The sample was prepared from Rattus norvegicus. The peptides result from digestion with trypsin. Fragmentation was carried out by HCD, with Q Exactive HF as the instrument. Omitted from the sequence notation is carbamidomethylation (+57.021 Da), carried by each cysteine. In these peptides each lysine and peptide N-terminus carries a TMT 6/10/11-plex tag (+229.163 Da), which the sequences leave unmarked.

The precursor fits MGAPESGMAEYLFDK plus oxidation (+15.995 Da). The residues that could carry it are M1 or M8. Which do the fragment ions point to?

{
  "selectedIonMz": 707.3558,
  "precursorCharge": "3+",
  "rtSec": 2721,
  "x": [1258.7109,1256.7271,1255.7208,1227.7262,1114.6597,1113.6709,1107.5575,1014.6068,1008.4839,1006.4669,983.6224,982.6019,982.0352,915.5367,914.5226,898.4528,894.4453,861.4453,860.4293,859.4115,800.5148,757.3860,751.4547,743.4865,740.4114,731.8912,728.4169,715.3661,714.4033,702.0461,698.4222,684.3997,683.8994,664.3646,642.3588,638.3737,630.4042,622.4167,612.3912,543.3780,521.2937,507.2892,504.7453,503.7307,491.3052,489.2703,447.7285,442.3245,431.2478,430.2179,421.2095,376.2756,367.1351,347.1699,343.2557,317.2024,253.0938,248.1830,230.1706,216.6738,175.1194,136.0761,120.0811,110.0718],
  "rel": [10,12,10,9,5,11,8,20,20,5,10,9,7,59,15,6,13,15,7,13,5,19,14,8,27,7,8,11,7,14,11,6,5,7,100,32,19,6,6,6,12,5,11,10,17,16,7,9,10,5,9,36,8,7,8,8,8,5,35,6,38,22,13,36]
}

b3+ at 489.2703, b5+ at 715.3661 and b7+ at 859.4115 can be matched with the modification on M8, but not with it on M1. It sits on M8: MGAPESGM(ox)AEYLFDK.

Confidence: 99%
Peaks accounted for: 376.2756: y1+, 230.1706: whole tag, 638.3737: y3+, 136.0761: Imm-Y, 491.3052: y2+, 489.2703: b3+, 914.5226: y5+, 751.4547: y4+, 859.4115: b7+, 120.0811: Imm-F, 715.3661: b5+, 1006.4669: b8+